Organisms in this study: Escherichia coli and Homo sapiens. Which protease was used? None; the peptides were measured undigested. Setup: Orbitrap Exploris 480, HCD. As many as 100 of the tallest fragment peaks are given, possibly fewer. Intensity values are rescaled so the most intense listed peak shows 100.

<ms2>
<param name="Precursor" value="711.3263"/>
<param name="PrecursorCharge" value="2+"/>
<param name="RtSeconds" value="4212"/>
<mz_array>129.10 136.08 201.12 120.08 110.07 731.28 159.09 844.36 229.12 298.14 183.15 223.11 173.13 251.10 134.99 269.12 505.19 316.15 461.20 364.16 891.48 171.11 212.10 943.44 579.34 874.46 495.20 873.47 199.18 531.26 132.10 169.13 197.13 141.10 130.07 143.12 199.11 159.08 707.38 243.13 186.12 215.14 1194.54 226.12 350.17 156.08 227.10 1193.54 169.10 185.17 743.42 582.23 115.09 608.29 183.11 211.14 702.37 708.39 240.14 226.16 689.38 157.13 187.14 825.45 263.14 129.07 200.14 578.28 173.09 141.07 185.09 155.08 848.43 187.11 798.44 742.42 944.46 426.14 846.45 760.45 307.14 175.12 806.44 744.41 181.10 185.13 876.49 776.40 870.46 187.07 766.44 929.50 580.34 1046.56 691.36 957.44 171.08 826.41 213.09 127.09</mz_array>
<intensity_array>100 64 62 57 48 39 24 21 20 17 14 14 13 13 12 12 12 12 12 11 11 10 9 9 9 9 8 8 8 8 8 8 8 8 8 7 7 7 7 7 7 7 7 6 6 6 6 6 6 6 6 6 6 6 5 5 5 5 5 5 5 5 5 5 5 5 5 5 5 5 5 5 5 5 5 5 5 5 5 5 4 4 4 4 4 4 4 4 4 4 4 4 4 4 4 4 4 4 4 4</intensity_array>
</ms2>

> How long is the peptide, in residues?
12 residues in total.

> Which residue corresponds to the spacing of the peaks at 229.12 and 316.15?
The distance between the peaks is 87.03, which fits the residue mass of serine (S), 87.03.

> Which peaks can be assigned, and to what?
y4+	505.19
y6+	731.28
y7+	844.36
y8+	943.44
y10+	1193.54
b2+	229.12
b3+	316.15
b5+	578.28
b6+	691.36
b3-H2O+	298.14
b4-H2O+	461.20
a2+	201.12
internal SYV	350.17
internal PEH	364.16
internal PEHM	495.20
internal PEHMS	582.23
immonium H	110.07
immonium Y	136.08
y10+ 13C	1194.54

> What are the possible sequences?
DISYVLPEHMSM, probability 99%

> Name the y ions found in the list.
y4, y6, y7, y8 and y10.